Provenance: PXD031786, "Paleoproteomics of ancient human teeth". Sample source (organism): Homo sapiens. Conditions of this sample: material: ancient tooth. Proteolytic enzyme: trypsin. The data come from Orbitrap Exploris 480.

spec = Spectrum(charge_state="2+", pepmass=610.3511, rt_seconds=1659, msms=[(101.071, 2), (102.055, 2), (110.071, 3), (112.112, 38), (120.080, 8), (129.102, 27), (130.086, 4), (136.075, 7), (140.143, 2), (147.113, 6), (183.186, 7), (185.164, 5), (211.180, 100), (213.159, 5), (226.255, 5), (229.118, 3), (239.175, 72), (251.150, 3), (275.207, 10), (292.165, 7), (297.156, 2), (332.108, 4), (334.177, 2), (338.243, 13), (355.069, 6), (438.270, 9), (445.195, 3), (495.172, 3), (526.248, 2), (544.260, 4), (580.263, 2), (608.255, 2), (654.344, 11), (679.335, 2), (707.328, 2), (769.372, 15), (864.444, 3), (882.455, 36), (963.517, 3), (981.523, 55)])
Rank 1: [+26.0157]-VLVLDTDYKK
Confidence: 80%
Assignments: y1-H2O (129.102); y1-NH3 (130.086); imm Y (136.075); y1 (147.113); internal LV-CO (185.164); a2 (211.180); internal LV (213.159); internal LD (229.118); b2 (239.175); y2 (275.207); internal YK (292.165); internal DTD (332.108); b3 (338.243); y3 (438.270); internal LDTD (445.195); internal DTDY (495.172); y5 (654.344); y6 (769.372); y7-H2O (864.444); y7 (882.455); y8-H2O (963.517); y8 (981.523)